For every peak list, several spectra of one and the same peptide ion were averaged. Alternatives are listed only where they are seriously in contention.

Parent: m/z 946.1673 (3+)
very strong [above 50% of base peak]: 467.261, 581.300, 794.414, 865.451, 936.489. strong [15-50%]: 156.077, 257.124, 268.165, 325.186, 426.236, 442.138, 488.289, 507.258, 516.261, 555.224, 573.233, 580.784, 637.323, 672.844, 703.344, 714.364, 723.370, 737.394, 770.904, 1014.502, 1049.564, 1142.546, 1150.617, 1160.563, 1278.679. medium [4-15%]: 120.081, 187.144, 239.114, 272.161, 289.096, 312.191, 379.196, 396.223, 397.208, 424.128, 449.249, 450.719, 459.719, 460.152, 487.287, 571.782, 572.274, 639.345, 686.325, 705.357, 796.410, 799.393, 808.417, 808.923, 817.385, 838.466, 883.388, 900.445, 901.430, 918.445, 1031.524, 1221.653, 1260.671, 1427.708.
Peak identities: 156.077: y1 +H; 257.124: y2 +T; 467.261: y4 +PL; 581.300: y5 +N; 737.394: y7 +GV; 794.414: y8 +G; 865.451: y9 +A; 936.489: y10 +A; 1049.564: y11 +L; 1150.617: y12 +T; 1221.653: y13 +A; 1278.679: y14 +G; 289.096: b2 +QC(cam); 703.344: b6; 817.385: b7 +N; 1031.524: b9 +TI; 1160.563: b10 +E; 239.114: y2-H2O; 449.249: y4-H2O; 1260.671: y14-H2O; 460.152: b4-NH3; 573.233: b5-NH3; 1142.546: b10-H2O; 1427.708: b13-H2O; 272.161: int TLG; 312.191: int PLT; 325.186: int NPL; 426.236: int NPLT
Sequences that fit:
- QC(cam)STLLNTIELATLGATLAAGGVNPLTH: firm
PTMs: carbamidomethylation on C2
Calculated mass: 2835.4800 Da
Matched intensity: 58%
Species: Escherichia coli

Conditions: Species: Escherichia coli. The data were collected using HCD fragmentation.